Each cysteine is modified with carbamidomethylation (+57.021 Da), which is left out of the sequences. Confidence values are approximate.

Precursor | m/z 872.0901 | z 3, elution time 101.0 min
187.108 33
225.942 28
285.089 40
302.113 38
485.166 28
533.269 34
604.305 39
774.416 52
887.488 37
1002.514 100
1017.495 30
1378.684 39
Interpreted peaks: y10 (1002.51); y8 (774.42); y13 (1378.68); y6 (604.31); b2 (302.11); y9 (887.49); y5 (533.27)
Top candidate: WDEAAGEIVQHNYVDLGIAAATDR
Est. probability: 90%
Mods: none | Elemental formula: C114H172N32O39 | Calculated monoisotopic mass: 2613.2459 Da | Precursor mass error: +1.0 ppm | Intensity explained: 68% | Bond coverage: 7 of 23 | Measured neutral mass: 2613.248 Da

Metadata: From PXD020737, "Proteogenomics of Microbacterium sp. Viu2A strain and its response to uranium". The sample analysed here came from Microbacterium sp. Sample conditions: strain: Viu2A. The peptides result from digestion with trypsin. These spectra were measured on Q Exactive HF.